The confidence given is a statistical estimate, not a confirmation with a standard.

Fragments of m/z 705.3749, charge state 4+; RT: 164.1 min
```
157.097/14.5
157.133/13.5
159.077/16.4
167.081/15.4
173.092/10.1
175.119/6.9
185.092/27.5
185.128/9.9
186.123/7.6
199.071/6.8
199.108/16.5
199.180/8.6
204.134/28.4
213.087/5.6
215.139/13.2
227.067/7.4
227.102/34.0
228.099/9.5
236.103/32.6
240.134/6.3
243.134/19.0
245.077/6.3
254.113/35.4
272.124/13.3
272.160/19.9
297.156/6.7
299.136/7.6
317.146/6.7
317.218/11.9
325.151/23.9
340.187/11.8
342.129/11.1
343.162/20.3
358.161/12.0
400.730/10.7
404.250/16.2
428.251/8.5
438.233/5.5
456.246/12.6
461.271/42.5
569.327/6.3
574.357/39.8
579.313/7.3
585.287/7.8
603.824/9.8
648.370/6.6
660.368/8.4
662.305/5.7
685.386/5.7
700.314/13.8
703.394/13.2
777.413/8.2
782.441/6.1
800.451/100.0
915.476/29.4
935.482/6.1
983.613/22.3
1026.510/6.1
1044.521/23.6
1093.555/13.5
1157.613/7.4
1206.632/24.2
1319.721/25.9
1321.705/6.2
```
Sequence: KKYDLESASAILPSSALEDPELGSLGK
Match confidence: almost certain, 99%
Not ruled out: none in contention
PTMs: none
Formula: C124H204N30O44
Calculated mass: 2817.4648 Da
Precursor error: +2.0 ppm
Intensity explained: 80%
Bonds covered: 16 of 26
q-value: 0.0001
Protein match: Rab11 family-interacting protein 5 (Rab11fip5, Q8R361)
Protein positions: 201-227
Protein's organism: Mus musculus
Residues whose order the peaks leave open: K1-L5, S7-A8, S9-A10, P13-A16, G26-K27
What each peak is: 204.134 y2; 317.218 y3; 404.250 y4; 461.271 y5; 574.357 y6; 703.394 y7; 800.451 y8; 400.730 y8²⁺; 915.476 y9; 1044.521 y10; 1157.613 y11; 648.370 b5; 777.413 b6; 935.482 b8; 1093.555 b10; 1206.632 b11; 603.824 b11²⁺; 1319.721 b12; 660.368 b12²⁺; 186.123 y2-H2O; 685.386 y7-H2O; 782.441 y8-H2O; 1026.510 y10-H2O; 157.097 int. PS-CO; 157.133 int. AI-CO; 159.077 int. SA; 167.081 int. PS-H2O; 185.092 int. PS; 185.128 int. AI; 199.108 int. PE-CO; 213.087 int. DP; 215.139 int. LE-CO; 227.067 int. ED-H2O; 227.102 int. PE; 243.134 int. LE; 245.077 int. ED; 254.113 int. PSS-H2O; 272.124 int. PSS; 272.160 int. SAI; 317.146 int. SASA; 340.187 int. PEL; 342.129 int. EDP; 343.162 int. PSSA; 358.161 int. DLE; 456.246 int. PSSAL; 585.287 int. PSSALE

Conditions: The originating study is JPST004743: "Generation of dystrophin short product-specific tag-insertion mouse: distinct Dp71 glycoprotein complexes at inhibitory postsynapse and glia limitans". The material is from Mus musculus. The protease here was trypsin. Acquisition details: instrument Q Exactive, fragmentation HCD.